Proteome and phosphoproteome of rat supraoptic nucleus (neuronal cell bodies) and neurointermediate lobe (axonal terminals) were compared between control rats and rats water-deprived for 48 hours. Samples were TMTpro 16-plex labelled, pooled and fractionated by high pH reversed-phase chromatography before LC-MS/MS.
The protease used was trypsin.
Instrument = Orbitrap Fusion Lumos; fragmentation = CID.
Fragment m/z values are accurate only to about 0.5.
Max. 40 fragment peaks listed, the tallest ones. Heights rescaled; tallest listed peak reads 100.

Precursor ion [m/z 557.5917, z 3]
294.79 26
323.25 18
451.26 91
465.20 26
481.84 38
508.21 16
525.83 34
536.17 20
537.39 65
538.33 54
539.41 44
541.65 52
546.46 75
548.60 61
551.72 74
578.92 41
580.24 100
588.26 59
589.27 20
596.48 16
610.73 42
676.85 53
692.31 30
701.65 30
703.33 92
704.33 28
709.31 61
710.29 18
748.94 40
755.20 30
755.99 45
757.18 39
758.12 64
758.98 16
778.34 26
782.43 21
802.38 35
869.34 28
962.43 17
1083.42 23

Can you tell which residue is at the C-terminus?
R = arginine.

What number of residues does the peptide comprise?
Number of residues: 10.

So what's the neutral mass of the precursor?
(m/z − 1.00728) × 3 = 1669.753 Da.

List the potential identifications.
[+304.2071]-C[+57.0215]DEC[+57.0215]VDHYLR (prob. 99%)

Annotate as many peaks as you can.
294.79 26 y4++
323.25 18 none
451.26 91 y3
465.20 26 b1
481.84 38 y7++
508.21 16 none
525.83 34 none
536.17 20 none
537.39 65 none
538.33 54 none
539.41 44 none
541.65 52 none
546.46 75 y8++
548.60 61 none
551.72 74 prec-H2O+++
578.92 41 none
580.24 100 b2
588.26 59 y4
589.27 20 y4 iso1
596.48 16 none
610.73 42 b7++
676.85 53 none
692.31 30 b8++
701.65 30 none
703.33 92 y5
704.33 28 y5 iso1
709.31 61 b3
710.29 18 b3 iso1
748.94 40 b9++
755.20 30 none
755.99 45 none
757.18 39 none
758.12 64 none
758.98 16 none
778.34 26 none
782.43 21 none
802.38 35 y6
869.34 28 b4
962.43 17 y7
1083.42 23 b6

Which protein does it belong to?
Rho GTPase-activating protein 5 (Arhgap5, A6HBI5), residues 201 to 210.